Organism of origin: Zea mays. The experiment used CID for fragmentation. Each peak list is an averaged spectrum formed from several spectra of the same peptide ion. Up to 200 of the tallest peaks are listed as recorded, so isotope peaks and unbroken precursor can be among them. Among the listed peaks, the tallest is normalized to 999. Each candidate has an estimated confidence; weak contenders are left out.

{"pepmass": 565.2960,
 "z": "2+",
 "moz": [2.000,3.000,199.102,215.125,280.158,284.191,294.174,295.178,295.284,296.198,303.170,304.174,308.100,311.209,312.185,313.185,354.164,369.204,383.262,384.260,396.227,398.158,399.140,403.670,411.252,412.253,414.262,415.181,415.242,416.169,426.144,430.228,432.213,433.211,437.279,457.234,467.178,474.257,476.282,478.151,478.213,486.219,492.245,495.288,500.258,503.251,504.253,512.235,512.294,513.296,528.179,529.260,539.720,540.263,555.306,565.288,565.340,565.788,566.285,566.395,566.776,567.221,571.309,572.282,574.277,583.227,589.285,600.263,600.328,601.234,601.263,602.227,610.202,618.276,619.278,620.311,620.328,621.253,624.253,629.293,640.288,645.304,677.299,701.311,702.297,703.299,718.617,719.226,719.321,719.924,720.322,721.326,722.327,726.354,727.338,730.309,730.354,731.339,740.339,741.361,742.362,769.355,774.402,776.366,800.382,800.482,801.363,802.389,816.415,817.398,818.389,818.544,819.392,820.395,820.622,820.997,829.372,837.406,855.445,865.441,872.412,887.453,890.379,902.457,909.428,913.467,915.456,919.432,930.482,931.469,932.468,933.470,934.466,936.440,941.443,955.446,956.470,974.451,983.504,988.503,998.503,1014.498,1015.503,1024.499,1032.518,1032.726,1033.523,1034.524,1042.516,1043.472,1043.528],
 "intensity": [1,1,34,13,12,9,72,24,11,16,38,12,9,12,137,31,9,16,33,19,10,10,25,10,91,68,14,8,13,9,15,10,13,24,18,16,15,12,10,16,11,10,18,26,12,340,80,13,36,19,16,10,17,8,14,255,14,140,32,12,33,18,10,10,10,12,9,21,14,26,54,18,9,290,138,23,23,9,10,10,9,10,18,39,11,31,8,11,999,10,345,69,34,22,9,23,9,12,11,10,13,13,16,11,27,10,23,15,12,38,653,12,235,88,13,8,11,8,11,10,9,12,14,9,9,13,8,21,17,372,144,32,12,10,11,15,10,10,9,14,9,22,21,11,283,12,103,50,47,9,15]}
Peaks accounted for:
719.321 y7
818.389 y8
931.469 y9
720.322 y7 iso1
503.251 y5
618.276 y6
1032.518 y10
565.288 prec++
819.392 y8 iso1
932.468 y9 iso1
565.788 prec++ iso1
619.278 y6 iso1
312.185 b3
1033.523 y10 iso1
411.252 b4
820.395 y8 iso2
504.253 y5 iso1
294.174 b3-H2O
721.326 y7 iso2
601.263 y6-NH3
1034.524 y10 iso2
701.311 y7-H2O
303.170 y3
512.294 b5
199.102 b2
722.327 y7 iso3
383.262 a4
566.285 prec++ iso2
933.470 y9 iso2
313.185 b3 iso1
800.382 y8-H2O
295.178 b3-H2O iso1
801.363 y8-NH3
1014.498 y10-H2O
1015.503 y10-H2O iso1
600.263 y6-H2O
384.260 a4 iso1
513.296 b5 iso1
457.234 y9-H2O++
955.446 b10
415.242 internal-TIVT
432.213 y4
913.467 y9-H2O
304.174 y3 iso1
934.466 y9 iso3
702.297 y7-NH3
486.219 y5-NH3
284.191 a3
415.181 y4-NH3
Ranked matches:
#1 PTIVTN(deam)AEGAR	99%
Bond coverage: 9 of 10; Stretches of unproven order: G9-A10